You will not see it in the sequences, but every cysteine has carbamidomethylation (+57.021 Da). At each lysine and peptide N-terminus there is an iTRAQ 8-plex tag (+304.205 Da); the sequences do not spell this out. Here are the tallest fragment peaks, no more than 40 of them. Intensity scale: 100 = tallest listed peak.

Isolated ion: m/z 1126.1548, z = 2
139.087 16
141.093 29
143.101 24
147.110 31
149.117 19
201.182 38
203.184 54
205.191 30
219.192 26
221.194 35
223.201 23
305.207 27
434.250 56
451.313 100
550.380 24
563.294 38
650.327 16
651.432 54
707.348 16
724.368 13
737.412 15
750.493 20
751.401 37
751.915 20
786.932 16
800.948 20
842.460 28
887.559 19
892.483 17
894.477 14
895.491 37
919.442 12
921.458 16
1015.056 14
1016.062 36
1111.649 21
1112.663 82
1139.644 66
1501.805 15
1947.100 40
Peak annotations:
| m/z | ion |
|---|---|
| 451.313 | y1 +K |
| 550.380 | y2 +V |
| 651.432 | y3 +T |
| 750.493 | y4 +V |
| 887.559 | y5 +H |
| 1112.663 | y8 +PGA |
| 434.250 | b1 +E |
| 563.294 | b2 +E |
| 650.327 | b3 +S |
| 707.348 | b4 +G |
| 1139.644 | b5 +K |
| 1501.805 | b9 |
| 751.401 | b9^2 |
| 800.948 | b10^2 +V |
| 842.460 | b11-H2O^2 |
| 892.483 | b12-NH3^2 |
| 1111.649 | a5 |
ID: EESGKPGAHVTVK - secure, 99%
Molecular formula: C78[13C]21H167N26[15N]3O29; Calculated mass: 2250.3100 Da; Precursor mass error: -6.6 ppm; Share of listed intensity explained: 52%; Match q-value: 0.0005; Precursor neutral mass: 2250.295 Da

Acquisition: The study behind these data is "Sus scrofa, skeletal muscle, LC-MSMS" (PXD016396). Organism(s): Sus scrofa domesticus. Sample details: run type: fraction series; strain: Duroc x Landrace x Large White crossbred; material: longissimus dorsi skeletal muscle; multiplexed diets: control (1.31% lysine), lysine deficiency (0.83% lysine), lysine rescue, pooled reference; fraction: 10. The proteins underwent trypsin digestion. These are HCD spectra acquired on Orbitrap Fusion.